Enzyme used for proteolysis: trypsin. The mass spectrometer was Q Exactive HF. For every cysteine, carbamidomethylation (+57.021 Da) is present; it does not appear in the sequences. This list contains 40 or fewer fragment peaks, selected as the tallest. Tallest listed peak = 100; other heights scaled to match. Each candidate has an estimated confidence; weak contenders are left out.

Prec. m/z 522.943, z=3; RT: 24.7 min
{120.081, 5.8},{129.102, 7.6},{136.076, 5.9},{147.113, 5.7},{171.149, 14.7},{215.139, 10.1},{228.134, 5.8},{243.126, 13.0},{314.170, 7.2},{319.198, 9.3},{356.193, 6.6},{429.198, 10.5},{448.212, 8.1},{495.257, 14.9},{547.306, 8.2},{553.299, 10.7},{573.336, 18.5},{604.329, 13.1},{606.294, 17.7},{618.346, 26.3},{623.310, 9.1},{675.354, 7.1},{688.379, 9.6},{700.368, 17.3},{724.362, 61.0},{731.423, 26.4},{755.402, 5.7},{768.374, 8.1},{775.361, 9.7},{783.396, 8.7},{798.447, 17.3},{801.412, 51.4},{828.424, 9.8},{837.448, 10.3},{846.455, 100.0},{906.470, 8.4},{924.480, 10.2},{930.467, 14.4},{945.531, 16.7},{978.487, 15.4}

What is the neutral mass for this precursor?
Neutral mass = 3 × (m/z − 1.00728) = 1565.807 Da.

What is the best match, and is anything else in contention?
LNQVSTSLTQNSFK
Confidence in the match: 99%

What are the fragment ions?
mz,ion
147.113,y1
495.257,y4
623.310,y5
724.362,y6
837.448,y7
924.480,y8
228.134,b2
356.193,b3
129.102,y1-18
606.294,y5-17
906.470,y8-18
120.081,Imm-F
Another precursor seems to contribute: VVDLAEVTAK (2+, m/z 522.80): b3 314.170, y3 319.198, y5 547.306, y6 618.346, y8 846.455, y9 945.531